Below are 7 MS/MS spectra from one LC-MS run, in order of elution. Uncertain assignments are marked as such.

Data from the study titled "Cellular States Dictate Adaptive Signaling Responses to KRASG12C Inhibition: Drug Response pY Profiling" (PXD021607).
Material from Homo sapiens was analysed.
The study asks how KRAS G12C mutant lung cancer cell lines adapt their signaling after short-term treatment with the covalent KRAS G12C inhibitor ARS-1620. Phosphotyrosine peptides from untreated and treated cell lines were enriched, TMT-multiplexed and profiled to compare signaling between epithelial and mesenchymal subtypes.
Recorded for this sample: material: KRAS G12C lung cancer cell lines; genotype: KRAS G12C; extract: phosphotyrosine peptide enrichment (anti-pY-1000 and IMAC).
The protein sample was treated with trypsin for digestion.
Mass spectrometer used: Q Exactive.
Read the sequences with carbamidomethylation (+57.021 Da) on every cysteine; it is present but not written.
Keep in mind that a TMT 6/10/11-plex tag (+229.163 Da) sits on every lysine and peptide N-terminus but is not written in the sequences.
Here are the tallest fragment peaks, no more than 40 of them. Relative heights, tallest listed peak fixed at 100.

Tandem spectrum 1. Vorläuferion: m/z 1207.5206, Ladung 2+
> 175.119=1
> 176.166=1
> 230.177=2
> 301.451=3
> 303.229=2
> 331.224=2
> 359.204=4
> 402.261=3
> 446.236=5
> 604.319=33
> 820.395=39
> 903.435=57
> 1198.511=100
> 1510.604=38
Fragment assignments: 175.119: y1; 331.224: b1; 359.204: y3; 402.261: b2; 446.236: y4; 604.319: b4; 820.395: b6; 903.435: y9; 1198.511: parent-NH3(2+); 1510.604: b11
Candidate peptides: {"TASDTDSSY[+79.9663]CIPTAGMSPSR isolated at M+1": "likely, 70%", "TASDTDSS[+79.9663]YCIPTAGMSPSR isolated at M+1": "unlikely, 10%", "TASDTDS[+79.9663]SYCIPTAGMSPSR isolated at M+1": "unlikely, 5%"}

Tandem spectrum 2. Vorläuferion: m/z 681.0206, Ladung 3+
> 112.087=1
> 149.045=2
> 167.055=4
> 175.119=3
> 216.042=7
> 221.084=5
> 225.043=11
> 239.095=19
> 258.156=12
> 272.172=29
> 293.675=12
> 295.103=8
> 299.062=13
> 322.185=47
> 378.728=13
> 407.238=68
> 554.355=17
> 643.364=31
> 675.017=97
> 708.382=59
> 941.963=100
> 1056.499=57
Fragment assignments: 112.087: imm R-NH3; 175.119: y1; 216.042: imm Y(ph); 258.156: y4(2+); 272.172: y2; 293.675: y5(2+); 322.185: y6(2+); 378.728: y7(2+); 407.238: y8(2+); 554.355: b4; 643.364: y6; 675.017: parent-H2O(3+); 1056.499: y9
Candidate peptides: {"PGGLGSSSLY[+79.9663]GLGASRPR": "possible, 50%", "PGGLGS[+79.9663]SSLYGLGASRPR": "unlikely, 20%", "PGGLGSS[+79.9663]SLYGLGASRPR": "unlikely, 15%", "PGGLGSSS[+79.9663]LYGLGASRPR": "unlikely, 15%"}

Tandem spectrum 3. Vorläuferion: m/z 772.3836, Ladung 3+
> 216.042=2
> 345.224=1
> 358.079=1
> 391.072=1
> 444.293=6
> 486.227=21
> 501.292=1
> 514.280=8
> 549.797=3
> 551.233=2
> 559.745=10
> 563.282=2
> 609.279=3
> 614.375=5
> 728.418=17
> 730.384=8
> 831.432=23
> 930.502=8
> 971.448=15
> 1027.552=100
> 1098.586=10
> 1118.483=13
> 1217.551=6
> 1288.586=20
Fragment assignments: 216.042: imm Y(ph); 345.224: y3; 358.079: internal-NY[+79.9663]; 391.072: internal-Y[+79.9663]M[+15.9949]; 444.293: y4; 501.292: b3; 514.280: y10(2+); 549.797: y11(2+); 614.375: b4; 728.418: b5; 730.384: y7; 831.432: y8; 930.502: y9; 971.448: b6; 1027.552: y10; 1098.586: y11; 1118.483: b7; 1217.551: b8; 1288.586: b9
Candidate peptides: {"PSSINY[+79.9663]M[+15.9949]VAPVTGNDVGIR": "confident, 99%"}
Calculated monoisotopic mass: 2314.1231 Da

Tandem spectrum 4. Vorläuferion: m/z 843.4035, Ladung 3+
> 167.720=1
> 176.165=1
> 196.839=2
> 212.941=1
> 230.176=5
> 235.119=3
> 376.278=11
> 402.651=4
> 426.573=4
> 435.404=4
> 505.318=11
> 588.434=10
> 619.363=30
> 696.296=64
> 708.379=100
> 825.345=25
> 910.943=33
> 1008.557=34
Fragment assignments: 376.278: y1; 505.318: y2; 619.363: y3; 696.296: b9(2+); 1008.557: y6
Candidate peptides: {"SPRDY[+79.9663]SNFDQEFLNEK isolated at M+1": "likely, 75%", "S[+79.9663]PRDYSNFDQEFLNEK isolated at M+1": "unlikely, 5%"}

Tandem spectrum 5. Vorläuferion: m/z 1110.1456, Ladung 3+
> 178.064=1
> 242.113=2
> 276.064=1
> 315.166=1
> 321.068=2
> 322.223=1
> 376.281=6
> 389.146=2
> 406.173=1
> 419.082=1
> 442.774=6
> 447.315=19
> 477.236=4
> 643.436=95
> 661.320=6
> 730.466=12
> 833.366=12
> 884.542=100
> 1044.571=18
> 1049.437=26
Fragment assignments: 242.113: internal-PSG; 276.064: internal-DC; 321.068: internal-CC; 322.223: y4(2+); 376.281: y1; 442.774: y7(2+); 447.315: y2; 477.236: b2; 643.436: y4; 661.320: b4; 730.466: y5; 833.366: b6; 884.542: y7; 1044.571: y8; 1049.437: b8
Candidate peptides: {"CSPSGDSEGGEY[+79.9663]CSILDCCPGSPVAK isolated at M+1": "possible, 60%", "CSPSGDSEGGEYCS[+79.9663]ILDCCPGSPVAK isolated at M+1": "unlikely, 25%"}

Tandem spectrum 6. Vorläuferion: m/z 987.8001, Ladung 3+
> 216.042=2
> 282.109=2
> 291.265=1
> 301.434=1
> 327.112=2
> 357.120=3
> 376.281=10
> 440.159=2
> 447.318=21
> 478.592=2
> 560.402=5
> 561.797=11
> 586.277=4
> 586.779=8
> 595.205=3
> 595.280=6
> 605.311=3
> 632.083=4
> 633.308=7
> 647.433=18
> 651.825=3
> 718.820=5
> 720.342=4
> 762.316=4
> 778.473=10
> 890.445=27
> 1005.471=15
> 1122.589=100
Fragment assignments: 376.281: y1; 447.318: y2; 560.402: y3; 561.797: y8(2+); 605.311: y9(2+); 633.308: b5; 647.433: y4; 720.342: b6; 778.473: y5; 890.445: b8; 1005.471: b9; 1122.589: y8
Candidate peptides: {"GGSSDSGIDTT[+79.9663]LYTSSPSCMSLAK isolated at M+1": "possible, 40%", "GGSSDSGIDT[+79.9663]TLYTSSPSCMSLAK isolated at M+1": "unlikely, 30%", "GGSSDSGIDTTLY[+79.9663]TSSPSCMSLAK isolated at M+1": "unlikely, 10%", "GGSSDSGIDTTLYTSS[+79.9663]PSCMSLAK isolated at M+1": "unlikely, 5%"}

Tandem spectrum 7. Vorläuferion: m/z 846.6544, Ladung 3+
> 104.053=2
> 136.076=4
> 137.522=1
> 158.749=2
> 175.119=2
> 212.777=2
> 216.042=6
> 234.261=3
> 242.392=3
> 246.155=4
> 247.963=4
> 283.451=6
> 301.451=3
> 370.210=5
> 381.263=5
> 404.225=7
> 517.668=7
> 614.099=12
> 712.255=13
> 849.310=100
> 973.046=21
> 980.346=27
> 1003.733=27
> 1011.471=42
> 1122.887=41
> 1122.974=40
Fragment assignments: none
Candidate peptides: unknown